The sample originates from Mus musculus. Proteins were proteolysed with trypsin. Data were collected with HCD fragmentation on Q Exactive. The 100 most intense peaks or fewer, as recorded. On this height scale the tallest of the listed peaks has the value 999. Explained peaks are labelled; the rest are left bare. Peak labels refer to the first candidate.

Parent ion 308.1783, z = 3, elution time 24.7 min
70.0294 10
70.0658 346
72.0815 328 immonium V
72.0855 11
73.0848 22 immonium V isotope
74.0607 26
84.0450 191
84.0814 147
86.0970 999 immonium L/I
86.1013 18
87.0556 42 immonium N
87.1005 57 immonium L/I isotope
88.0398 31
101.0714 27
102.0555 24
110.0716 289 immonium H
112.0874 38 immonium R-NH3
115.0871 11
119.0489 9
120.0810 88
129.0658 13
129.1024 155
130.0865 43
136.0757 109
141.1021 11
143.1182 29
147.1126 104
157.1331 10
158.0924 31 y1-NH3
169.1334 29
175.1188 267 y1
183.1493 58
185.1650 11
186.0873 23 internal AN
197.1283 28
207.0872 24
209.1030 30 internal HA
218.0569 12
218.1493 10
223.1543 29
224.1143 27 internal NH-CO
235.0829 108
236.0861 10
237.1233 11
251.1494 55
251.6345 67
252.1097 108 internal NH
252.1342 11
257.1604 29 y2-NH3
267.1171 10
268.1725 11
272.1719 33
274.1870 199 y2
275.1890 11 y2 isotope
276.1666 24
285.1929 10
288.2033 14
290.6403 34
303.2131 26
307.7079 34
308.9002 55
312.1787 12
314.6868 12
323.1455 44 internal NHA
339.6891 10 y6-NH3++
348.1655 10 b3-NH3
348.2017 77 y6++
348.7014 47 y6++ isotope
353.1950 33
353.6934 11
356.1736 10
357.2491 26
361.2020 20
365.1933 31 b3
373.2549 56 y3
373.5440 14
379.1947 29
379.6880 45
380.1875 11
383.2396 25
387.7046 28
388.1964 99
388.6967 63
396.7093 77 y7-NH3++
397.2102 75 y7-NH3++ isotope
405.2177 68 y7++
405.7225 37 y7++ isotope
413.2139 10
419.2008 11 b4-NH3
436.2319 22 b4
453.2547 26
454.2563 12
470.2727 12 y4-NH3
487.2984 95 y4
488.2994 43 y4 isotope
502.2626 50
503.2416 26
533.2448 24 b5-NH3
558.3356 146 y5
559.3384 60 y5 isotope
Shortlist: {"LNHANVVR": 0.99}
Formula: C39H67N15O11
Mass error: -1.5 ppm
Backbone bonds with an ion: 7 of 7
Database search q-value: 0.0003
Source protein: Inactive tyrosine-protein kinase 7 (Ptk7, Q8BKG3)
Residues: 845-852
Neutral mass: 921.513 Da
Stretches of unproven order: none